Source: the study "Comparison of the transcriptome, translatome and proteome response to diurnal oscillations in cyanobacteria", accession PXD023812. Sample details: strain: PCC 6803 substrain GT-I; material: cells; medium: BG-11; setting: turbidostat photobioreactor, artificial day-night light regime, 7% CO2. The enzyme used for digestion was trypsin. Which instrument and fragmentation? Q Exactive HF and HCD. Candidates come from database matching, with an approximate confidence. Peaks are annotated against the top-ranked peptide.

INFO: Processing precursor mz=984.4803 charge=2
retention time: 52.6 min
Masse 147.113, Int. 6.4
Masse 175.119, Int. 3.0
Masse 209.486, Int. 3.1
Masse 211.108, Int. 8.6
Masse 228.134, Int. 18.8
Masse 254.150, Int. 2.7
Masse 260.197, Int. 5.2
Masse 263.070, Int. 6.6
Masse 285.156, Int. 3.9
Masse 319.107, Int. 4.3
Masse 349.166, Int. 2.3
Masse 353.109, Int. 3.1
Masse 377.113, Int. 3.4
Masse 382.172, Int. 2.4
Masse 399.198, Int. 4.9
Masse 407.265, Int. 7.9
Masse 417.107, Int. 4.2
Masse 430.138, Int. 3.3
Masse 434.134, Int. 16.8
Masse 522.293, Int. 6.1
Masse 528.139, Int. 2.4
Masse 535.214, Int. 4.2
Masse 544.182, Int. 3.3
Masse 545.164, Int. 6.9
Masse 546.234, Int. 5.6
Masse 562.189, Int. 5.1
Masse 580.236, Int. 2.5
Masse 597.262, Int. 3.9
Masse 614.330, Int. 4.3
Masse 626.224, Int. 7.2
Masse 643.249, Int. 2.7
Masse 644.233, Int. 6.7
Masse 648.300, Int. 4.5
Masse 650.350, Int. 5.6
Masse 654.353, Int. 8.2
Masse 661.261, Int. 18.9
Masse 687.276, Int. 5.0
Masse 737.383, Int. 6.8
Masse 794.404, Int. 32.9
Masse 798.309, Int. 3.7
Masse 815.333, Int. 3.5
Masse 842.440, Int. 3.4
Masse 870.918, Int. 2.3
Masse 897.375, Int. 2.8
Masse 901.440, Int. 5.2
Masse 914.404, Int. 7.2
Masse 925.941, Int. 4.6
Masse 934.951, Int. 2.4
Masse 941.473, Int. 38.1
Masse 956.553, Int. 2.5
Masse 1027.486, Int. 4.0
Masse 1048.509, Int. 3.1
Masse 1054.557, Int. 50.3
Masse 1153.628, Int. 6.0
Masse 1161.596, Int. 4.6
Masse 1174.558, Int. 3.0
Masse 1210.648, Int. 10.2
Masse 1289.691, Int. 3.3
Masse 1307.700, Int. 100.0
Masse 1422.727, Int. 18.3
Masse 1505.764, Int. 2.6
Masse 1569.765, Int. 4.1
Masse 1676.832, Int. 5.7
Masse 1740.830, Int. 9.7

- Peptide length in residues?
  18 residues in total.

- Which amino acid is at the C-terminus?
  Lysine [K].

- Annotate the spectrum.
  147.113: y1+ +K
260.197: y2+ +I
407.265: y3+ +F
522.293: y4+ +D
650.350: y5+ +Q
737.383: y6+ +S
794.404: y7+ +G
941.473: y8+ +F
1054.557: y9+ +L
1153.628: y10+ +V
1210.648: y11+ +G
1307.700: y12+ +P
654.353: y12++
1422.727: y13+ +D
1569.765: y14+ +M[+15.9949]
1740.830: y16+ +GN
870.918: y16++
934.951: y17++ +Q
228.134: b2+ +VQ
285.156: b3+ +G
399.198: b4+ +N
546.234: b5+ +M[+15.9949]
661.261: b6+ +D
815.333: b8+ +PG
914.404: b9+ +V
1027.486: b10+ +L
1174.558: b11+ +F
1289.691: y12-H2O+
1505.764: y14-CH4SO+
1676.832: y16-CH4SO+
925.941: y17-H2O++
211.108: b2-NH3+
382.172: b4-NH3+
597.262: b6-CH4SO+
643.249: b6-H2O+
644.233: b6-NH3+
798.309: b8-NH3+
897.375: b9-NH3+
254.150: internal PGV
263.070: internal M[+15.9949]D
319.107: internal GNM[+15.9949]
377.113: internal NM[+15.9949]D
434.134: internal GNM[+15.9949]D

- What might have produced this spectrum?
  VQGNM[+15.9949]DPGVLFGSQDFIK [99%]

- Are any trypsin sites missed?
  None present.